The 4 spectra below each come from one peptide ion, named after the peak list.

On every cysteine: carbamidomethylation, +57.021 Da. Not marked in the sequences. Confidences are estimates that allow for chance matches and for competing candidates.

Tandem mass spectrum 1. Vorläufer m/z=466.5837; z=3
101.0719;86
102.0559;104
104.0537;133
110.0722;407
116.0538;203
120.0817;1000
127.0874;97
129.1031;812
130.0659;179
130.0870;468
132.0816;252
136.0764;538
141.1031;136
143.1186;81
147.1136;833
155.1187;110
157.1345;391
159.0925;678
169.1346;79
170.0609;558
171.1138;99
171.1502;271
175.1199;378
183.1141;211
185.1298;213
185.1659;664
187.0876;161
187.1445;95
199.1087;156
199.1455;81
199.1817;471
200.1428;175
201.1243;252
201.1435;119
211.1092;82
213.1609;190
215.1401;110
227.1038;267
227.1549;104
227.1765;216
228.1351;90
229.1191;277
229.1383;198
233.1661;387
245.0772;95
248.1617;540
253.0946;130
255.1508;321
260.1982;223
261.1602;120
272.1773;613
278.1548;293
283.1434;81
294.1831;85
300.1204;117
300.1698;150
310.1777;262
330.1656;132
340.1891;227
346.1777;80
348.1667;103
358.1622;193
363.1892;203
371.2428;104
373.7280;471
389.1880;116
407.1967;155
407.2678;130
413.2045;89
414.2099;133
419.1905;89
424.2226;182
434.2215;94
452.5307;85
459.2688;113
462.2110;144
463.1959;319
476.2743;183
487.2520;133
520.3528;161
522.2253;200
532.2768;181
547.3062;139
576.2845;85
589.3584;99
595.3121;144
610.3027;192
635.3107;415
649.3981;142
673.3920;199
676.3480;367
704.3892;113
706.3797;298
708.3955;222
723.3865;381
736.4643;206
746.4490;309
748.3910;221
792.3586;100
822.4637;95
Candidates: {"QVHDLTDLLDTK": 0.99}
Explained peaks: 147.1136 [y(1)]; 248.1617 [y(2)]; 363.1892 [y(3)]; 476.2743 [y(4)]; 589.3584 [y(5)]; 704.3892 [y(6)]; 228.1351 [b(2)]; 129.1031 [y(1)-H2O]; 130.0870 [y(1)-NH3]; 211.1092 [b(2)-NH3]; 348.1667 [b(3)-NH3]; 462.2110 [b(4)-H2O]; 463.1959 [b(4)-NH3]; 576.2845 [b(5)-NH3]; 676.3480 [b(6)-H2O]; 792.3586 [b(7)-NH3]; 101.0719 [a(1)]; 200.1428 [a(2)]; 110.0722 [imm. H]

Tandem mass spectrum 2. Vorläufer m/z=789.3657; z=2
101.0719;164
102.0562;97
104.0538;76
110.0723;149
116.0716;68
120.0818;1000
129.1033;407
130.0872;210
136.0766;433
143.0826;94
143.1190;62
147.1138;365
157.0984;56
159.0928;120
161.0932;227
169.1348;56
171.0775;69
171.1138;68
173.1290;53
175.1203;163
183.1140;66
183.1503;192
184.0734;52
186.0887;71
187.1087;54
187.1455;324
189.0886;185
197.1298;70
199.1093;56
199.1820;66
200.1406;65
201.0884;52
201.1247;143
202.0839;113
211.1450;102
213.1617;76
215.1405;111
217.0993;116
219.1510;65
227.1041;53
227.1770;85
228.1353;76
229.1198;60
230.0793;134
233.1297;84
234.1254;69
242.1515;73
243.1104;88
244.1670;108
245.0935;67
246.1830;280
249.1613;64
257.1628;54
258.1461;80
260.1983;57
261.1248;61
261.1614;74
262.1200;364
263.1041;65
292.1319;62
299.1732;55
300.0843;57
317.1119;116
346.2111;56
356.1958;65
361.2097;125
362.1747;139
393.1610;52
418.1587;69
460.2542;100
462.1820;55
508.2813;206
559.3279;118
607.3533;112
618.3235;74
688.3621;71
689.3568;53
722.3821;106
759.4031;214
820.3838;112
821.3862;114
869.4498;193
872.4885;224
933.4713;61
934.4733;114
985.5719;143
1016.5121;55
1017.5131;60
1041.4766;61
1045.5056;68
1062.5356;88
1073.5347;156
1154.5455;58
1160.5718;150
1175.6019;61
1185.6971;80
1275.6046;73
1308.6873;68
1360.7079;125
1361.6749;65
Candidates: {"TSNDSGFFDVFDVK": 0.99}
Explained peaks: 147.1138 [y(1)]; 246.1830 [y(2)]; 361.2097 [y(3)]; 508.2813 [y(4)]; 607.3533 [y(5)]; 722.3821 [y(6)]; 869.4498 [y(7)]; 1016.5121 [y(8)]; 1073.5347 [y(9)]; 1160.5718 [y(10)]; 1275.6046 [y(11)]; 189.0886 [b(2)]; 418.1587 [b(4)]; 129.1033 [y(1)-H2O]; 130.0872 [y(1)-NH3]; 171.0775 [b(2)-H2O]; 161.0932 [a(2)]; 292.1319 [int(SGF)]; 317.1119 [int(SND)]; 362.1747 [int(FDV)]; 120.0818 [imm. F]; 1017.5131 [y(8) M+1]
Likely co-fragmented peptide: FNMSLLLAEVNAQK (2+, m/z 789.43): 262.1200 [b(2)]; 346.2111 [y(3)]; 393.1610 [b(3)]; 460.2542 [y(4)]; 559.3279 [y(5)]; 759.4031 [y(7)]; 872.4885 [y(8)]; 985.5719 [y(9)]; 1185.6971 [y(11)]

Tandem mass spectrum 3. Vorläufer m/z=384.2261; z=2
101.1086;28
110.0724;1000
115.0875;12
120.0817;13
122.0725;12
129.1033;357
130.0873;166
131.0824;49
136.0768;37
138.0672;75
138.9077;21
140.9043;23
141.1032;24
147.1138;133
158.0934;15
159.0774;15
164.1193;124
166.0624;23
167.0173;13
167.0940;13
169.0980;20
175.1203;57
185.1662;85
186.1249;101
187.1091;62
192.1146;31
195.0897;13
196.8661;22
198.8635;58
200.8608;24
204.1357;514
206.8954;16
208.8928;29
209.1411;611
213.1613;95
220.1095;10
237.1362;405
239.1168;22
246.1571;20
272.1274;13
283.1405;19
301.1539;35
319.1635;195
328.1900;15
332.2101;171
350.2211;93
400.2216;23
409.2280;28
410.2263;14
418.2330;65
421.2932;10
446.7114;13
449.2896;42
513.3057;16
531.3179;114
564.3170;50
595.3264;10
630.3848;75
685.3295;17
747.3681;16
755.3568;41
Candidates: {"HVLVDGK": 0.90}
Explained peaks: 147.1138 [y(1)]; 204.1357 [y(2)]; 319.1635 [y(3)]; 418.2330 [y(4)]; 531.3179 [y(5)]; 630.3848 [y(6)]; 237.1362 [b(2)]; 350.2211 [b(3)]; 449.2896 [b(4)]; 564.3170 [b(5)]; 129.1033 [y(1)-H2O]; 130.0873 [y(1)-NH3]; 186.1249 [y(2)-H2O]; 187.1091 [y(2)-NH3]; 301.1539 [y(3)-H2O]; 400.2216 [y(4)-H2O]; 513.3057 [y(5)-H2O]; 332.2101 [b(3)-H2O]; 209.1411 [a(2)]; 421.2932 [a(4)]; 185.1662 [int(VL-CO)]; 213.1613 [int(VL)]; 272.1274 [int(VDG)]; 328.1900 [int(LVD)]; 101.1086 [imm. K]; 110.0724 [imm. H]

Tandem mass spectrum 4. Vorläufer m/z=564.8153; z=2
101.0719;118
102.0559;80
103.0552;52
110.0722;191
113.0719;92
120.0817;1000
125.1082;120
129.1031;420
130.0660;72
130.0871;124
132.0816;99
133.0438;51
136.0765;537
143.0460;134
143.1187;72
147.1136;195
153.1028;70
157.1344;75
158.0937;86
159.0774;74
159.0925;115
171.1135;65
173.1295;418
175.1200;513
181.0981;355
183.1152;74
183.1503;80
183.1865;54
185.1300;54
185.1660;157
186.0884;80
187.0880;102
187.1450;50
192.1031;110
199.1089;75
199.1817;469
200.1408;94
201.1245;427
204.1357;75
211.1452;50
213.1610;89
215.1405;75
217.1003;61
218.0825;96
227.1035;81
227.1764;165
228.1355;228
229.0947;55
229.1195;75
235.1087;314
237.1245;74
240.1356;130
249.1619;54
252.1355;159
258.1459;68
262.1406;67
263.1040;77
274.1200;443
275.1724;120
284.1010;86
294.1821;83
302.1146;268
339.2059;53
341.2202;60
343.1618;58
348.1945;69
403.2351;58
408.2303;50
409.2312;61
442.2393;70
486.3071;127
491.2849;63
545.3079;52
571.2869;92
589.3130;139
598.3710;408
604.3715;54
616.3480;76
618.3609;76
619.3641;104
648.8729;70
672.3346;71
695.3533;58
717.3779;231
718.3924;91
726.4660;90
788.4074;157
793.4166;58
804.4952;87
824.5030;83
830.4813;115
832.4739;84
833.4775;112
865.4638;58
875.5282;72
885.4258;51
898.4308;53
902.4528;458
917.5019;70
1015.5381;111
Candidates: {"ILNAQWIDR": 0.99}
Explained peaks: 175.1200 [y(1)]; 403.2351 [y(3)]; 589.3130 [y(4)]; 717.3779 [y(5)]; 788.4074 [y(6)]; 902.4528 [y(7)]; 1015.5381 [y(8)]; 227.1764 [b(2)]; 341.2202 [b(3)]; 158.0937 [y(1)-NH3]; 885.4258 [y(7)-NH3]; 199.1817 [a(2)]; 101.0719 [imm. Q]; 159.0925 [imm. W]

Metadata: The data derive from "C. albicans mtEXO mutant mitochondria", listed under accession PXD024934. The sample was sourced from Candida albicans. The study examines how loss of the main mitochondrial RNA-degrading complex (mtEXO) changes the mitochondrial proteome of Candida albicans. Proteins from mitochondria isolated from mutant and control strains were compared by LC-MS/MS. Sample conditions: material: isolated mitochondria; extract: FASP trypsin digest. Digestion was done with trypsin. Instrument: LTQ Orbitrap Elite (fragmentation by HCD).